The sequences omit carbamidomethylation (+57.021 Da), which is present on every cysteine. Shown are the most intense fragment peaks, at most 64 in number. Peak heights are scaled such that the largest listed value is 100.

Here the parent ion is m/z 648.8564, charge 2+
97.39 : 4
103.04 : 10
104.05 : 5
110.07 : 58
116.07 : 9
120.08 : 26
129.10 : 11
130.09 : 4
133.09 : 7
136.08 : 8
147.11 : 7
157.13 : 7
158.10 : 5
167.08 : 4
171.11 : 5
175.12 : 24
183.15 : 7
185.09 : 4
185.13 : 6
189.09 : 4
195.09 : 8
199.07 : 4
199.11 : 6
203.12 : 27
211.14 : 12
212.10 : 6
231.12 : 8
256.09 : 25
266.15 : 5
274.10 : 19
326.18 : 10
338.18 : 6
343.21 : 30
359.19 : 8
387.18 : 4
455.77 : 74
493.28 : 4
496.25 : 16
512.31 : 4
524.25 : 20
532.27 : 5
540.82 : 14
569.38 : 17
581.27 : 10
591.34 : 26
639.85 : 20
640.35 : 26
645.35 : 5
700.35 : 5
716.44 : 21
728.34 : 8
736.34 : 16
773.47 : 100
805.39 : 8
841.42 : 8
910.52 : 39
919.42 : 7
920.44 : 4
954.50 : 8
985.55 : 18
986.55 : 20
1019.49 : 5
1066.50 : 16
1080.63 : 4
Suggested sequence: DTGLHGFILPAR (confidence 99%)
Mods: none; Precursor error: -0.3 ppm; Intensity explained: 72%; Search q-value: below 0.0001; From protein: Peptidase M14 domain-containing protein (NEZAVI_LOCUS11112, A0A9P0MRF5); Residues: 372-383; Organism: Nezara viridula; Stretches of unproven order: P10-A11
Fragment annotation: 110.07 is immonium H | 120.08 is immonium F | 171.11 is internal GL | 175.12 is y1 | 183.15 is internal LP-CO | 189.09 is a2 | 195.09 is internal HG | 199.07 is b2-H2O | 211.14 is internal LP | 256.09 is b3-H2O | 274.10 is b3 | 326.18 is y3-NH3 | 343.21 is y3 | 359.19 is a4 | 387.18 is b4 | 455.77 is y8^2 | 496.25 is a5 | 512.31 is y9^2 | 524.25 is b5 | 540.82 is y10^2 | 569.38 is y5 | 581.27 is b6 | 591.34 is y11^2 | 639.85 is precursor-H2O^2 | 640.35 is precursor-H2O^2 iso1 | 716.44 is y6 | 728.34 is b7 | 773.47 is y7 | 841.42 is b8 | 910.52 is y8 | 954.50 is b9 | 1080.63 is y10

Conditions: Derived from Nezara viridula. Experimental condition: material: salivary glands; sex and stage: mature female; extract: soluble protein extract, trypsin digest. Proteolysis: trypsin. Data acquired on Q Exactive Plus.